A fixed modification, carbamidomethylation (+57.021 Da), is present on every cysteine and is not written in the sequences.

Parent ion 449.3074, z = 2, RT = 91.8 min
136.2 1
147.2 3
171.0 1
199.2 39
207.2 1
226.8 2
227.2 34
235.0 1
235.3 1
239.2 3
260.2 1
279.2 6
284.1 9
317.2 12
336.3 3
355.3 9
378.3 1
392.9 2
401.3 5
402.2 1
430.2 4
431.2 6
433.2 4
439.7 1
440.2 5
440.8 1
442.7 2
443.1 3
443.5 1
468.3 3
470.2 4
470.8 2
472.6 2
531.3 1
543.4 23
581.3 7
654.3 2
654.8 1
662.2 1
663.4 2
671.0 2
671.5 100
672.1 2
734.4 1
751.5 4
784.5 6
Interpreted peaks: y1 (147.2); y3 (317.2); y4 (430.2); y5 (543.4); y6 (671.5); y6++ (336.3); y7 (784.5); y7++ (392.9); b2 (227.2); b3 (355.3); b4 (468.3); b5 (581.3); b7 (751.5); a2 (199.2)
Top hit: LLQLLGLK, medium, 75% / LLQLLGIK, very low, 20%
These differ only by I and L, which have the same mass.
Neutral mass: 896.600 Da

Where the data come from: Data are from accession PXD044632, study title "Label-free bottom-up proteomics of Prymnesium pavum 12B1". Biological source: Prymnesium parvum. Recorded for this sample: strain: 12B1; material: lyophilized cell pellet; extract: tryptic peptides (urea/SDS lysate). The peptides come from proteins digested with trypsin. Spectra from Orbitrap Fusion, fragmentation method CID. MS2 resolution: low (0.5 m/z tolerance).